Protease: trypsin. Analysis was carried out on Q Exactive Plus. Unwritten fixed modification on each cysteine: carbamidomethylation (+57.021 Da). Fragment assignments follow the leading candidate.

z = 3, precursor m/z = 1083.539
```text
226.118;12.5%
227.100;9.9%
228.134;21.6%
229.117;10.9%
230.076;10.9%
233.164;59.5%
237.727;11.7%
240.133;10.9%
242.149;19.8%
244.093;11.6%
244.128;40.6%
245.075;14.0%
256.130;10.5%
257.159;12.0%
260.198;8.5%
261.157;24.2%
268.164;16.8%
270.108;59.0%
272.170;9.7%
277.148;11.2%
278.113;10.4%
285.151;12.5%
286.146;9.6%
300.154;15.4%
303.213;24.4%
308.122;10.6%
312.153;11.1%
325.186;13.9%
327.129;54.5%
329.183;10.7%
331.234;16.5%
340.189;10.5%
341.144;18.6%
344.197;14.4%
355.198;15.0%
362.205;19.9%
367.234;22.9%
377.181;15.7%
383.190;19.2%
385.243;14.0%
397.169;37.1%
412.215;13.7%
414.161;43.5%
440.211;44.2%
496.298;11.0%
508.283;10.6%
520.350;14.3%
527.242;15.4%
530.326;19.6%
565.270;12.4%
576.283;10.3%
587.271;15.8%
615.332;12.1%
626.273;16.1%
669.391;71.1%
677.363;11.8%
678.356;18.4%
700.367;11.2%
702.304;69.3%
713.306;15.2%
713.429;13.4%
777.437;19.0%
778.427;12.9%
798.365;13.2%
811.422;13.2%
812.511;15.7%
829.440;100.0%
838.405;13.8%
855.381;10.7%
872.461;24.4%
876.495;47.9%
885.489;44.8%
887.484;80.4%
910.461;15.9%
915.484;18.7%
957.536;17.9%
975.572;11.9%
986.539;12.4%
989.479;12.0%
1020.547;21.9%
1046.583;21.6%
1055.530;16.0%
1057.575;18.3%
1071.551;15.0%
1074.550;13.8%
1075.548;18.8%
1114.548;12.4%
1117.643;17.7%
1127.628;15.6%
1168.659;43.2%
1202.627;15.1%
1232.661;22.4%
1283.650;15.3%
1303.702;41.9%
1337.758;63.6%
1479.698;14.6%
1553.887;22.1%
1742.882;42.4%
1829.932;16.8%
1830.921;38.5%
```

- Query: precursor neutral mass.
  3247.595 Da, from (m/z − 1.00728) × 3.

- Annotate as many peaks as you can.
  303.213 y(2); 565.270 y(4); 678.356 y(5); 777.437 y(6); 876.495 y(7); 975.572 y(8); 1046.583 y(9); 1117.643 y(10); 1232.661 y(11); 1303.702 y(12); 1742.882 y(16); 1829.932 y(17); 915.484 y(17) 2+; 1283.650 y(24) 2+; 261.157 b(2); 362.205 b(3); 713.429 y(6)-CH4SO; 957.536 y(8)-H2O; 1168.659 y(11)-CH4SO; 344.197 b(3)-H2O; 233.164 a(2); 242.149 internal-AAV; 300.154 internal-DIA; 308.122 internal-SYG; 327.129 internal-PND; 377.181 internal-VNY; 414.161 internal-SPND; 440.211 internal-PNDI; 626.273 internal-PNDIAD

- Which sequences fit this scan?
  {"FITASYGM[+15.9949]GVNYVSPNDIADAAVVVLM[+15.9949]DRK": 0.99}

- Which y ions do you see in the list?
  y2, y4, y5, y6, y7, y8, y9, y10, y11, y12, y16, y17 and y24.

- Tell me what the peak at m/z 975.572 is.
  m/z 975.572 is y(8): the last 8 residues (VVVLMDRK), charge 1+.

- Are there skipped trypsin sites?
  1 skipped, after R29.